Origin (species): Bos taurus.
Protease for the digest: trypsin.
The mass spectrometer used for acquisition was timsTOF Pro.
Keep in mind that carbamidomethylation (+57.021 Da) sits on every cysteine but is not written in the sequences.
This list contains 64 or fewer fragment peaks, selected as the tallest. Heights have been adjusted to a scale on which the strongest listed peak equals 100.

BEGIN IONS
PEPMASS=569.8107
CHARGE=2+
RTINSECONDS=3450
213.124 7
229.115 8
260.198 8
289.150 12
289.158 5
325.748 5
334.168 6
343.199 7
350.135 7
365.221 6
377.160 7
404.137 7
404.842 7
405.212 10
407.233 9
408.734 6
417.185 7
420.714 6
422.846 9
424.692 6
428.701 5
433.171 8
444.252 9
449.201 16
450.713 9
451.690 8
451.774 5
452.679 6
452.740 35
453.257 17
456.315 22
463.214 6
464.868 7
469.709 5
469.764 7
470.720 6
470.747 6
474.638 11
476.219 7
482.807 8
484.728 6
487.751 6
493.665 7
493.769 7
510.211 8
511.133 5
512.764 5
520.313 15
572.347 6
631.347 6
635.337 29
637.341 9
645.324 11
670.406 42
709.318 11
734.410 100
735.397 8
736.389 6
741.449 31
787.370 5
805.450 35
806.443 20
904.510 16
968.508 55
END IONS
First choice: AVYAVDLM[Oxidation]LK
Chance of being right: 0.99
Also possible: nothing close
Modifications: oxidation on M8
Formula: C52H87N11O15S
Theoretical neutral mass: 1137.6104 Da
Share of listed intensity explained: 43%
Cleavages seen: 7 of 9
Protein match: Tubulin tyrosine ligase like 12 (TTLL12, Q08E58)
Organism: Bos taurus
Neutral mass: 1137.607 Da
Peak assignments: 260.198 = y2+ | 405.212 = b4+ | 407.233 = y3+ | 449.201 = internal-YAVD | 456.315 = y4-CH4SO+ | 520.313 = y4+ | 635.337 = y5+ | 734.410 = y6+ | 741.449 = y7-CH4SO+ | 805.450 = y7+ | 904.510 = y8-CH4SO+ | 968.508 = y8+